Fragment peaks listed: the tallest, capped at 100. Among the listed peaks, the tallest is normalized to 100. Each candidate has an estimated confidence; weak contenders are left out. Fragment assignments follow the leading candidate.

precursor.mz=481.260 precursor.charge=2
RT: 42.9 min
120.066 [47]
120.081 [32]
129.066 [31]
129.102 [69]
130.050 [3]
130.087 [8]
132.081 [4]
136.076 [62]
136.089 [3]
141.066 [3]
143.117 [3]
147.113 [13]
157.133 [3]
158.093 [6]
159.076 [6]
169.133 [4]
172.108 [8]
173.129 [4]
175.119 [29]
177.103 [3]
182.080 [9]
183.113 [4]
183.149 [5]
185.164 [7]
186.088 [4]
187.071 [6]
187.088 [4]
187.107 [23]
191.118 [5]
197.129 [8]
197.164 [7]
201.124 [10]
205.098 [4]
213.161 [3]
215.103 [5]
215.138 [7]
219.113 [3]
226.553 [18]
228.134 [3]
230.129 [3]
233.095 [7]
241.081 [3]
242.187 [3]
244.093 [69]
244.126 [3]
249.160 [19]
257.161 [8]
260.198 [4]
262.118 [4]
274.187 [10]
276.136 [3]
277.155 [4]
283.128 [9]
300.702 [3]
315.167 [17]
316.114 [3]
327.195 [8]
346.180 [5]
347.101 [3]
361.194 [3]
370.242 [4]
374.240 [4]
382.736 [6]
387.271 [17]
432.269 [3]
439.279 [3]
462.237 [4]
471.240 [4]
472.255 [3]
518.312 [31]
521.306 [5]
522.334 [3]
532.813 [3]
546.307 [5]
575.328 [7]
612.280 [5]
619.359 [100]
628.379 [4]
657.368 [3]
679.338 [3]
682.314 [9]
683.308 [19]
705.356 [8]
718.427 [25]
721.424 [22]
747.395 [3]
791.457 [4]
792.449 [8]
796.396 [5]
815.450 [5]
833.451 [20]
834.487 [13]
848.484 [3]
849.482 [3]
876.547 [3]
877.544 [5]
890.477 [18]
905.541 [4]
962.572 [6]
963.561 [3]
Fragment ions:
175.119  y1
274.187  y2
387.271  y3
518.312  y4
619.359  y5
718.427  y6
833.451  y7
890.477  y8
129.066  b2
244.093  b3
158.093  y1-NH3
257.161  y2-NH3
370.242  y3-NH3
815.450  y7-H2O
472.255  prec-H2O^2
346.180  internal TMI
Peptide: AGDVTMIVR
Match confidence: 99%
Molecular formula: C40H72N12O13S; Monoisotopic mass: 960.5063 Da; Share of listed intensity explained: 36%; Cleavages seen: 8 of 8; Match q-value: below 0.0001; Protein's organism: Fervidobacterium pennivorans; Order taken from the database: none

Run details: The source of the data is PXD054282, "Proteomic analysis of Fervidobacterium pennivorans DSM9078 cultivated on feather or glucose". The specimen is from Fervidobacterium pennivorans DSM 9078. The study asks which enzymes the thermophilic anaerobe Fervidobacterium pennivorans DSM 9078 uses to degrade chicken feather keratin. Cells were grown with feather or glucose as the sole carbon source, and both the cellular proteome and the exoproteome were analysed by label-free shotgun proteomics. Experimental condition: strain: DSM 9078; genome: CP003260. Enzyme: trypsin. What were the spectra measured on? Orbitrap Exploris 480.